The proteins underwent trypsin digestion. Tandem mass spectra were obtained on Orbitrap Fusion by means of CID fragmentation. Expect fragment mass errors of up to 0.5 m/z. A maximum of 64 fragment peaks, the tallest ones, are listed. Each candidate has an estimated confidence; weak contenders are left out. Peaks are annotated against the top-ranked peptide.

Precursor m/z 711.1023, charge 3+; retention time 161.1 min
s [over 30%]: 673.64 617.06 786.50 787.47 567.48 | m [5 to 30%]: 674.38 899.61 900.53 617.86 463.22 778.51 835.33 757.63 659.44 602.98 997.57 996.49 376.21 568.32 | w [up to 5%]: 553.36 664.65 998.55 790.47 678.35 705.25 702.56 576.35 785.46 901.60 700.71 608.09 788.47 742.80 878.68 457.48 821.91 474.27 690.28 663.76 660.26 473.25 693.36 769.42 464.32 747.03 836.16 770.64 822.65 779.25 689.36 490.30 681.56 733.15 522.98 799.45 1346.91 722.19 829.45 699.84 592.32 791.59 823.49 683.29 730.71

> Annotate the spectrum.
376.21 y1+ +K(tmt), 463.22 y2+ +S, 576.35 y3+ +I, 689.36 y4+ +L, 786.50 y5+ +P, 899.61 y6+ +I, 747.03 y11++, 996.49 b8+, 567.48 b9++ +H, 617.06 b10++ +V, 673.64 b11++ +I, 778.51 b13++ +PL, 674.38 y10-NH3++, 464.32 y2+ isotope, 787.47 y5+ isotope, 900.53 y6+ isotope

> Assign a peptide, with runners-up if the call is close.
(tmt)-LGPAAEIDHVIPLISK(tmt) - very high, 99%

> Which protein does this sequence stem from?
Kalirin (KALRN, O60229), residues 1039 to 1054.